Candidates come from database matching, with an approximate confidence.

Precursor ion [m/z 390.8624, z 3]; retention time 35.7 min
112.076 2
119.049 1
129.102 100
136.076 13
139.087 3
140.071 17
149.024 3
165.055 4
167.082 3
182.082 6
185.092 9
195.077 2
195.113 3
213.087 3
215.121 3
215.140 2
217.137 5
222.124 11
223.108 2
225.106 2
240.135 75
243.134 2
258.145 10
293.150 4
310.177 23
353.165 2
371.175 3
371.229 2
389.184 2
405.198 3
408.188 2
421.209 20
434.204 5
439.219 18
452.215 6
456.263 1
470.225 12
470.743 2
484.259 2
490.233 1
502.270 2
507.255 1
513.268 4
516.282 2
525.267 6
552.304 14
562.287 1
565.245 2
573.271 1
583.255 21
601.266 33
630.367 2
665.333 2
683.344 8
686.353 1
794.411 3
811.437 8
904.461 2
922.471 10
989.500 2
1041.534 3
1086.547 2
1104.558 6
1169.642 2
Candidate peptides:
1) ETEKMIEKY (0.99)
Modifications: none
Error: +1.3 ppm
Bond coverage: 8 of 8
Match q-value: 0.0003
Measured neutral mass: 1169.565 Da
Peak labels: Imm-Y at 136.076 | y1 at 182.082 | b2-H2O at 213.087 | y2-NH3 at 293.150 | y2 at 310.177 | int EKM-H2O at 371.175 | int IEK at 371.229 | int EKM at 389.184 | y3-H2O at 421.209 | y3 at 439.219 | b4-H2O at 470.225 | y7²⁺ at 470.743 | int TEKM at 490.233 | int EKMI at 502.270 | y4 at 552.304 | b5-H2O at 601.266 | y5-H2O at 665.333 | y5 at 683.344 | y6-NH3 at 794.411 | y6 at 811.437 | y7-H2O at 922.471 | b8 at 989.500 | y8 at 1041.534

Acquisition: This one is from Homo sapiens. Sample details: material: primary tumor tissue (colon); clinical group: colorectal adenocarcinoma; extract: HLA class I peptides (W6/32 immunoprecipitation). The peptides were measured without protease digestion. Spectra from Orbitrap Ascend.